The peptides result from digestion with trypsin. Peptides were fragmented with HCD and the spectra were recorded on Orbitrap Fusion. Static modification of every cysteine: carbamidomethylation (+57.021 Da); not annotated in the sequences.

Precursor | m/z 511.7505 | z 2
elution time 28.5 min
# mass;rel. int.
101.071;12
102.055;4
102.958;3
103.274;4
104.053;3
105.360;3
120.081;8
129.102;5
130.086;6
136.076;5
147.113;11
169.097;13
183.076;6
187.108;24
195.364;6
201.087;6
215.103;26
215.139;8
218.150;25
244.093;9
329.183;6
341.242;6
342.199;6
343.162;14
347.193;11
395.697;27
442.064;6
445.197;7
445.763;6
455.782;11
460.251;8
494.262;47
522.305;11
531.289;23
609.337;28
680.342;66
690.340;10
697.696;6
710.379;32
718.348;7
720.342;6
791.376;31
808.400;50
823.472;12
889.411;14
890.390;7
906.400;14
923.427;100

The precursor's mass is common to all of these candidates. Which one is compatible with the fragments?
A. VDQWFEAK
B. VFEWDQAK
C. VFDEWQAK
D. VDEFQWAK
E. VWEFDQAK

Option A: VDQWFEAK. Counting the matched b and y ions gives 9 for A, 3 for B, 3 for C, 5 for D and 3 for E.

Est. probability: 99%
Ion assignments: 923.427 (y7); 680.342 (y5); 808.400 (y6); 494.262 (y4); 791.376 (y6-NH3); 395.697 (y6-H2O^2+); 215.103 (b2); 218.150 (y2); 187.108 (a2); 343.162 (b3); 906.400 (y7-NH3); 101.071 (Imm-Q); 347.193 (y3); 147.113 (y1); 244.093 (int. DQ); 120.081 (Imm-F); 329.183 (y3-H2O); 130.086 (y1-NH3); 201.087 (int. EA); 183.076 (int. EA-H2O); 129.102 (y1-H2O); 102.055 (Imm-E)